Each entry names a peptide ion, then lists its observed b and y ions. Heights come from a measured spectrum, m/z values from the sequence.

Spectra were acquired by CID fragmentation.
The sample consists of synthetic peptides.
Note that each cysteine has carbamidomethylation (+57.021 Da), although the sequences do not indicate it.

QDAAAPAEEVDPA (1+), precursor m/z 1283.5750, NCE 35
BEGIN PEAKS
> 457.204 (1) b5
> 625.294 (2) b7
> 754.337 (8) b8
> 827.378 (44) y8
> 883.379 (10) b9
> 898.415 (14) y9
> 969.452 (5) y10
> 982.448 (38) b10
> 1097.475 (100) b11
> 1194.527 (3) b12
END PEAKS

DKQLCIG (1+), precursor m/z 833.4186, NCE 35
BEGIN PEAKS
> 244.129 (1) b2
> 349.154 (1) y3
> 372.188 (6) b3
> 462.238 (2) y4
> 485.272 (20) b4
> 590.297 (5) y5
> 645.302 (29) b5
> 718.392 (10) y6
> 758.387 (100) b6
END PEAKS

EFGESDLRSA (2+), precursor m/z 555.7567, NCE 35
BEGIN PEAKS
> 177.087 (13) y2
> 277.118 (8) b2
> 333.188 (39) y3
> 334.140 (6) b3
> 417.701 (18) y8^2
> 446.272 (49) y4
> 463.182 (10) b4
> 467.717 (6) b8^2
> 491.235 (1) y9^2
> 511.233 (24) b9^2
> 561.299 (16) y5
> 648.331 (100) y6
> 665.241 (3) b6
> 777.374 (9) y7
> 778.325 (4) b7
> 834.395 (31) y8
> 934.427 (7) b8
END PEAKS

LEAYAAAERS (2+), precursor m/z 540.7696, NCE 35
BEGIN PEAKS
> 243.134 (35) b2
> 262.151 (6) y2
> 314.171 (20) b3
> 384.188 (5) y7^2
> 391.194 (18) y3
> 419.706 (4) y8^2
> 462.231 (31) y4
> 477.234 (16) b4
> 484.228 (4) y9^2
> 488.248 (100) b9^2
> 533.268 (26) y5
> 548.271 (7) b5
> 604.305 (52) y6
> 619.309 (19) b6
> 690.346 (11) b7
> 767.368 (28) y7
> 819.388 (7) b8
> 838.405 (85) y8
> 967.448 (3) y9
> 975.489 (1) b9
END PEAKS

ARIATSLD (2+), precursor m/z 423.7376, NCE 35
BEGIN PEAKS
> 134.045 (21) y1
> 228.146 (4) b2
> 247.129 (14) y2
> 300.677 (2) b6^2
> 334.161 (22) y3
> 341.230 (7) b3
> 357.219 (100) b7^2
> 412.267 (20) b4
> 435.209 (12) y4
> 506.246 (2) y5
> 513.314 (23) b5
> 600.346 (27) b6
> 619.330 (6) y6
> 713.430 (91) b7
END PEAKS

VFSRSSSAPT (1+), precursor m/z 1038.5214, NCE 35
BEGIN PEAKS
> 334.176 (2) b3
> 375.187 (2) y4
> 462.219 (6) y5
> 490.277 (43) b4
> 549.251 (13) y6
> 577.309 (17) b5
> 664.341 (9) b6
> 705.353 (15) y7
> 751.373 (33) b7
> 792.385 (25) y8
> 822.410 (100) b8
> 919.463 (45) b9
> 939.453 (12) y9
END PEAKS

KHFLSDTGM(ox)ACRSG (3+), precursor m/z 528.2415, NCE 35
BEGIN PEAKS
> 163.071 (2) y2
> 240.105 (4) y4^2
> 263.660 (2) b4^2
> 266.161 (12) b2
> 275.624 (9) y5^2
> 307.176 (4) b5^2
> 319.172 (17) y3
> 349.141 (20) y6^2
> 364.690 (18) b6^2
> 377.652 (17) y7^2
> 413.230 (18) b3
> 415.214 (13) b7^2
> 428.176 (28) y8^2
> 443.725 (25) b8^2
> 479.203 (73) y4
> 485.689 (39) y9^2
> 517.242 (67) b9^2
> 550.240 (100) y5
> 552.761 (25) b10^2
> 585.748 (15) y11^2
> 613.346 (16) b5
> 632.776 (15) b11^2
> 659.282 (26) y12^2
> 697.276 (27) y6
> 710.827 (23) b12^2
> 727.811 (28) y13^2
> 728.373 (35) b6
> 754.297 (33) y7
> 829.420 (12) b7
> 855.345 (10) y8
> 886.442 (14) b8
> 970.372 (1) y9
> 1033.477 (2) b9
> 1057.404 (2) y10
END PEAKS